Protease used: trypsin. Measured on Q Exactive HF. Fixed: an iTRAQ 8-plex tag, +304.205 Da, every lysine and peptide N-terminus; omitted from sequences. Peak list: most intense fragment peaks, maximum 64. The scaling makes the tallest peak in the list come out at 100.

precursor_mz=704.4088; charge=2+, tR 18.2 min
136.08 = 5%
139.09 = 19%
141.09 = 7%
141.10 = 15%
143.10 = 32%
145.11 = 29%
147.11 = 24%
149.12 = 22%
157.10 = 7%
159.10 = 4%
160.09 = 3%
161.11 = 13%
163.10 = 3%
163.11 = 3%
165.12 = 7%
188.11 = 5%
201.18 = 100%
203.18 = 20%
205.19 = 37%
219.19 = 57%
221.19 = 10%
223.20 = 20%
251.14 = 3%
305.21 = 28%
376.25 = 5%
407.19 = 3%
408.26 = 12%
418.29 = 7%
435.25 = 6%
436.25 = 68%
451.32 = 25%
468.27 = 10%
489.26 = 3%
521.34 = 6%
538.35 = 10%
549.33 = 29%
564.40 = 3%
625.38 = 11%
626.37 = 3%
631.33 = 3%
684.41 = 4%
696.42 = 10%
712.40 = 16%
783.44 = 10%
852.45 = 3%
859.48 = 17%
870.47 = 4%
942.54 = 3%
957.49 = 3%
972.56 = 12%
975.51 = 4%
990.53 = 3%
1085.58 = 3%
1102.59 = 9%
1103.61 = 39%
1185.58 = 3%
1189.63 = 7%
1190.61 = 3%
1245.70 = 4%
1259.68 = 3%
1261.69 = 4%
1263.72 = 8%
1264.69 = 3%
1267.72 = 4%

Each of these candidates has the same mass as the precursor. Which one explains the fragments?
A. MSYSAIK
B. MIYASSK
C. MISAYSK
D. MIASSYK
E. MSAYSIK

Answer: B (MIYASSK).

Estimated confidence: confident
Fragment assignments:
- y1, 451.32
- y2, 538.35
- y3, 625.38
- y4, 696.42
- y5, 859.48
- y6, 972.56
- b1, 436.25
- b2, 549.33
- b3, 712.40
- b4, 783.44
- b5, 870.47
- b6, 957.49
- b5-18, 852.45
- a1, 408.26
- a2, 521.34
- a3, 684.41
- imm Y, 136.08
- whole tag, 305.21